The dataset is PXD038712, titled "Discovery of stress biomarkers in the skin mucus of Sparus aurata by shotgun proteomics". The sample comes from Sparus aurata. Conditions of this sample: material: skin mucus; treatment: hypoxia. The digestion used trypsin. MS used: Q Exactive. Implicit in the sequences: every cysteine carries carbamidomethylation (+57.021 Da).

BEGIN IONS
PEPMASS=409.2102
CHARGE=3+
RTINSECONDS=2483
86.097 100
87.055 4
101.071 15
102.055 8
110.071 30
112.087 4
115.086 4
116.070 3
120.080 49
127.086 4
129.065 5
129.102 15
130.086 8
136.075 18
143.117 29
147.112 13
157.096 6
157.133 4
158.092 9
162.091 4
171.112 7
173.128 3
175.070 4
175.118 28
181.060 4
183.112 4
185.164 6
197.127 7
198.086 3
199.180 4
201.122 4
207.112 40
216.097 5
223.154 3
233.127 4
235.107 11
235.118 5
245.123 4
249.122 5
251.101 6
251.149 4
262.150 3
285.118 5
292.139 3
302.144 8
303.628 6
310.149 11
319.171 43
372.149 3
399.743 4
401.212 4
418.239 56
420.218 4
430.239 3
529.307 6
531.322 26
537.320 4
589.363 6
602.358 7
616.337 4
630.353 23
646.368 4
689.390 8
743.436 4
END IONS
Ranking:
- SFSSQSAIVGSR (secure, 99%)
Chemical formula: C51H84N16O19; Calculated mass: 1224.6099 Da; Explained intensity: 61%; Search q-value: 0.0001; Source protein: Keratin 5 (LOC115584555, A0A671UA90); Observed mass: 1224.609 Da; Stretches of unproven order: S1-F2, S3-Q5
Peaks accounted for: 175.118 = y(1); 262.150 = y(2); 319.171 = y(3); 418.239 = y(4); 531.322 = y(5); 602.358 = y(6); 689.390 = y(7); 235.107 = b(2); 158.092 = y(1)-NH3; 245.123 = y(2)-NH3; 302.144 = y(3)-NH3; 401.212 = y(4)-NH3; 207.112 = a(2); 129.102 = int(VG-CO); 157.096 = int(VG); 175.070 = int(SS); 198.086 = int(SQ-H2O); 216.097 = int(SQ); 86.097 = imm. L/I; 101.071 = imm. Q; 112.087 = imm. R-NH3; 120.080 = imm. F